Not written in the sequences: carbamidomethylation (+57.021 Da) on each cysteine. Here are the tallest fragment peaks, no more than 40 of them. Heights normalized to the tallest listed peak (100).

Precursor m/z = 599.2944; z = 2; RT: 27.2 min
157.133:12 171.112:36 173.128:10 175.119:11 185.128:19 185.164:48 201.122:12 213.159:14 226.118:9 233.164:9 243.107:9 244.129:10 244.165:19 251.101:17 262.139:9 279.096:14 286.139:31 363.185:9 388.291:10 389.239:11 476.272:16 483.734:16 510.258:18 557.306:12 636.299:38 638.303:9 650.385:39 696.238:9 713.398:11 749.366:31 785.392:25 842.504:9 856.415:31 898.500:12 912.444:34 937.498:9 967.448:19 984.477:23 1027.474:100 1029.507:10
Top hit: AVDYLCSLEK
Reliability: 0.99
Mods: only the fixed ones; Elemental formula: C52H84N12O18S; Theoretical neutral mass: 1196.5747 Da; Matched intensity: 34%; Cleavages seen: 5 of 9; Neutral mass: 1196.574 Da
Assignments: {"b2": 171.112, "b3": 286.139, "y3": 389.239, "y4": 476.272, "y5": 636.299, "y7": 912.444, "y8": 1027.474}

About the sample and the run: The sample was prepared from Nicotiana benthamiana. The digesting enzyme was trypsin. These are HCD spectra acquired on Q Exactive.